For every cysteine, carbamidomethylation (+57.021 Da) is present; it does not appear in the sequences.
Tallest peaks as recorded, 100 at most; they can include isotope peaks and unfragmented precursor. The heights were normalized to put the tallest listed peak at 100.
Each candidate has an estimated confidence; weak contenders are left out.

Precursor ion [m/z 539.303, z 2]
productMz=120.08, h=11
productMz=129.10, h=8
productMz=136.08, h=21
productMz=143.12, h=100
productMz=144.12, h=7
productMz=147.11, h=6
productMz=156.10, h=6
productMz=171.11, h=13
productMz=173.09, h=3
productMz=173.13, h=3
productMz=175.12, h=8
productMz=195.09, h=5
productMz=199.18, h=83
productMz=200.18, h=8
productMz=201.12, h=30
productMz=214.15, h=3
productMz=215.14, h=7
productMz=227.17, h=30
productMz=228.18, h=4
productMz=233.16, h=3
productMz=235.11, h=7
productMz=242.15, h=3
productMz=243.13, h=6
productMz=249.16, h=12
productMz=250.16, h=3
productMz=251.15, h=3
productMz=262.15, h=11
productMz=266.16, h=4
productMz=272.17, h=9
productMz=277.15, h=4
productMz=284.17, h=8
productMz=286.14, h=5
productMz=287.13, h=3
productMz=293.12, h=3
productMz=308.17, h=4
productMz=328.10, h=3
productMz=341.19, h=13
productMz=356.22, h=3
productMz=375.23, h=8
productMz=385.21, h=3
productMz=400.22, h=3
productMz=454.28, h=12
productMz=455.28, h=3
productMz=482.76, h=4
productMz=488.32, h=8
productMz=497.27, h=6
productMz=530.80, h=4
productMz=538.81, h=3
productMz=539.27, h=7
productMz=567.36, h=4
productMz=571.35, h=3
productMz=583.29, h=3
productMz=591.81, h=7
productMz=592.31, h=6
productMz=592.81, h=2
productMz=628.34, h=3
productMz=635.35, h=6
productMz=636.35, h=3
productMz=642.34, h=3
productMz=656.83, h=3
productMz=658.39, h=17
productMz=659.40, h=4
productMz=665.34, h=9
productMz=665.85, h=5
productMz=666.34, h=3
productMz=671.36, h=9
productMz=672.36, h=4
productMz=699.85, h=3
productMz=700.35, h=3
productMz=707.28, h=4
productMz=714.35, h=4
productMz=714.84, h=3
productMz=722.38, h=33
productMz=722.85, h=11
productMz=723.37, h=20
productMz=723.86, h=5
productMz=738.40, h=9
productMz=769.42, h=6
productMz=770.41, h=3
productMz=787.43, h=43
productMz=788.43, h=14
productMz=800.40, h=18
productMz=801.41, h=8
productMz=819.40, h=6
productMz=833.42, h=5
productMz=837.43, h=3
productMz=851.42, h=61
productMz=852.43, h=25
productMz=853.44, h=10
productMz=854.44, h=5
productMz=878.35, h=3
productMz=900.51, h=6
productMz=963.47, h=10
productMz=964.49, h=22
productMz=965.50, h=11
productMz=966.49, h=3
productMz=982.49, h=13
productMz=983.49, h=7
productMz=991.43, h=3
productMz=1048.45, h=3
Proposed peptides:
1. LLESM(ox)LLSR: 99%
Elemental formula: C46H84N12O15S | Calculated monoisotopic mass: 1076.5900 Da | Explained intensity: 40% | Protein's organism: Caenorhabditis elegans | Precursor neutral mass: 1076.591 Da
Peak assignments: y1 +R (175.12), y2 +S (262.15), y3 +L (375.23), y4 +L (488.32), y5 +M(ox) (635.35), y6 +S (722.38), y7 +E (851.42), y8²⁺ +L (482.76), b2 +LL (227.17), b3 +E (356.22), y5-CH4SO (571.35), y6-CH4SO (658.39), y7-CH4SO (787.43), y7-H2O (833.42), y8-CH4SO (900.51), a2 (199.18), a2 isotope (200.18), b2 isotope (228.18), y5 isotope (636.35), y7-CH4SO isotope (788.43), y7 isotope (852.43), y7 2nd isotope (853.44), y7 3rd isotope (854.44)

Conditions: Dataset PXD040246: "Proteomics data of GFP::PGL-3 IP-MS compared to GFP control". Species of origin: Caenorhabditis elegans. Sample details: material: embryos; treatment: heat stress (26 °C); extract: GFP-Trap immunoprecipitation. The peptides come from proteins digested with trypsin. For these measurements the instrument was Orbitrap Exploris 480 and fragmentation was done by HCD.